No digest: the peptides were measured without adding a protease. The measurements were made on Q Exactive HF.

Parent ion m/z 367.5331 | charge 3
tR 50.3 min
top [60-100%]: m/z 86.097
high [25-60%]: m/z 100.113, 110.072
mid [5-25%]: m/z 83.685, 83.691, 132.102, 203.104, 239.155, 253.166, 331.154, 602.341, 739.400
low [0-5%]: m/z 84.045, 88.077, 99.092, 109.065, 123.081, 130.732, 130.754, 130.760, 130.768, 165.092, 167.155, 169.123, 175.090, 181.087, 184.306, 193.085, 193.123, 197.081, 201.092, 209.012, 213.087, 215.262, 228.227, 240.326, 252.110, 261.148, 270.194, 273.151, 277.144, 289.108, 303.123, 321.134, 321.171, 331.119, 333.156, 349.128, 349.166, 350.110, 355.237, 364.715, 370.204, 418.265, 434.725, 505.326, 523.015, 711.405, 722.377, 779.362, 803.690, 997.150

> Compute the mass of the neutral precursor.
1099.577 Da, from (m/z − 1.00728) × 3.

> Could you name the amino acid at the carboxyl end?
L/I, leucine or isoleucine.

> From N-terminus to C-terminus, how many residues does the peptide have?
Number of residues: 9.

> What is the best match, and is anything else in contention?
1. IRFANHETL [0.99]

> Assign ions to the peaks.
84.045 Imm-E-H2O; 86.097 Imm-L/I; 110.072 Imm-H; 132.102 y1; 252.110 int(NH); 253.166 b2-NH3; 270.194 b2; 333.156 int(FAN); 370.204 b6 2+; 434.725 b7 2+; 602.341 b5; 711.405 a6; 722.377 b6-NH3; 739.400 b6

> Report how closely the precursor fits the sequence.
Calculation gives m/z 367.5331, hence an error of 0.0 ppm.

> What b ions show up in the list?
b2, b5, b6 and b7.

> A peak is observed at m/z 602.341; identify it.
At m/z 602.341: b5, corresponding to the first 5 residues (IRFAN), charge 1+.

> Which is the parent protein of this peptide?
Ubiquitin-associated and SH3 domain-containing protein B (UBASH3B, Q8TF42), residues 251 to 259.